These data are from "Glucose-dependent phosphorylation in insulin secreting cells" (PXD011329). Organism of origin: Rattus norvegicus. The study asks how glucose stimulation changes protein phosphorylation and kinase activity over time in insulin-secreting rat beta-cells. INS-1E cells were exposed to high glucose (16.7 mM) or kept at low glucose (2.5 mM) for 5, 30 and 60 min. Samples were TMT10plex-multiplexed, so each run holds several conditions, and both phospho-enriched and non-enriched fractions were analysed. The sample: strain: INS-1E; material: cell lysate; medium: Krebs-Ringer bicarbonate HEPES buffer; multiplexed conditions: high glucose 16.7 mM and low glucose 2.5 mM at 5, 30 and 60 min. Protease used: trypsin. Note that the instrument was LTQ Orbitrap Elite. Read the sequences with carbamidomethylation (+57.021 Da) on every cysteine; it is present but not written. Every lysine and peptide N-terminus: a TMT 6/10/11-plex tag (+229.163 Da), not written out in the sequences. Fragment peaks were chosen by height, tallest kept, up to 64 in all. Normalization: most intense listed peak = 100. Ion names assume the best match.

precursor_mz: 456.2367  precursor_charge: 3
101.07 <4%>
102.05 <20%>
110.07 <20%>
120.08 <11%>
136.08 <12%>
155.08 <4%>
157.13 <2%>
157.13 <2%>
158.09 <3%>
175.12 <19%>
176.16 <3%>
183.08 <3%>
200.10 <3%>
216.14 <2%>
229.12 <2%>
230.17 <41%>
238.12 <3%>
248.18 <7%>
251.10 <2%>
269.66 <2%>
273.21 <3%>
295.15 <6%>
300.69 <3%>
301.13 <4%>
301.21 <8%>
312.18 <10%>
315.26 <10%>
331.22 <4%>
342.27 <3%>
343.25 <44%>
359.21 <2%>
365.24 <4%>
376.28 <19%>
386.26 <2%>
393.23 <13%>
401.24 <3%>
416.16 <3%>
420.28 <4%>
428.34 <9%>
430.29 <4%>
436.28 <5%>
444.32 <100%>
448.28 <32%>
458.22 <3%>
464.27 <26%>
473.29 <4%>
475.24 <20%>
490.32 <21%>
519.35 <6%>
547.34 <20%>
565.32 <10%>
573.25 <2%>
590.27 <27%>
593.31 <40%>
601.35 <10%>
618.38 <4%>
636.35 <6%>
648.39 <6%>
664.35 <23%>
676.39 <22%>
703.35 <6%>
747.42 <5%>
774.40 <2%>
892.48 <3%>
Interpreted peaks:
mz,ion
175.12,y1 +R
312.18,y2 +H
475.24,y3 +Y
238.12,y3++
590.27,y4 +D
703.35,y5 +L
393.23,b1 +Y
464.27,b2 +A
593.31,b3 +E
664.35,b4 +A
158.09,y1-NH3
295.15,y2-NH3
458.22,y3-NH3
573.25,y4-NH3
365.24,a1
436.28,a2
565.32,a3
636.35,a4
416.16,DYH internal
102.05,immonium E
110.07,immonium H
136.08,immonium Y
230.17,whole tag
Proposed peptide: YAEALDYHR
Chance of being right: 99%
Lower-ranked matches: -
Modified residues: only the fixed ones
Calculated mass: 1365.6880 Da
Mass error: +0.2 ppm
Cleavages seen: 8 of 8
From protein: CDC16 cell division cycle 16 homolog (S. cerevisiae) (Cdc16, Q4V884)
Species: Rattus norvegicus
Order not fixed by the main ion series: none